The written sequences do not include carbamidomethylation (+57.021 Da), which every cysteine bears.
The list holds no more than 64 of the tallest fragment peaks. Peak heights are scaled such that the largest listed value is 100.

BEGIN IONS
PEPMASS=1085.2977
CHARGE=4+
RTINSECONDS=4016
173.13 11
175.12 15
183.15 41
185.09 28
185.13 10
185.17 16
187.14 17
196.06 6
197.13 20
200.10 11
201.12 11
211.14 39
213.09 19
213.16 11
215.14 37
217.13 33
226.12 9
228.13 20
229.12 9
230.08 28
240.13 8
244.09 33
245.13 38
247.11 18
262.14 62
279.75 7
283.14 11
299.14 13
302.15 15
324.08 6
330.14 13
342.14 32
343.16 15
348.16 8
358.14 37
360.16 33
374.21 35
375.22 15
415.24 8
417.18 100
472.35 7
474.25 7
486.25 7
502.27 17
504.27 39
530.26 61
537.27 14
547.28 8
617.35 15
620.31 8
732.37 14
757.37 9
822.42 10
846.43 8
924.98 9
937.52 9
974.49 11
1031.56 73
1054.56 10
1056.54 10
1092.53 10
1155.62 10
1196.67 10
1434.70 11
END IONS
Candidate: DPFGIKPLYYTTINDQVYFASERKSLM[+15.9949]VAQNDIEIDK (0.90)
Formula: C196H301N47O62S | Mass error: +1.2 ppm | Share of listed intensity explained: 78% | Backbone bonds with an ion: 13 of 36 | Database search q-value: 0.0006 | Stretches of unproven order: K6-Y9, Y10-A29, D36-K37
Peaks accounted for:
  262.14 y2 +DK
  375.22 y3 +I
  504.27 y4 +E
  617.35 y5 +I
  732.37 y6 +D
  846.43 y7 +N
  974.49 y8 +Q
  1056.54 y36++++
  213.09 b2 +DP
  360.16 b3 +F
  417.18 b4 +G
  530.26 b5 +I
  1031.56 b9
  486.25 y4-H2O
  342.14 b3-H2O
  185.09 a2
  173.13 int SL-CO
  183.15 int PL-CO
  187.14 int TI-CO
  197.13 int TI-H2O
  200.10 int AQ
  201.12 int SL
  211.14 int PL
  215.14 int TI
  217.13 int PF-CO
  228.13 int IN
  229.12 int DI
  230.08 int ND
  244.09 int DQ
  245.13 int PF
  302.15 int PFG
  343.16 int IND
  358.14 int NDQ
  374.21 int PLY
  415.24 int PFGI
  537.27 int PLYY

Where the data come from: Proteomics-type runs of Bacillus samples. Sample details: organism: Bacillus sp. Digestion enzyme: trypsin.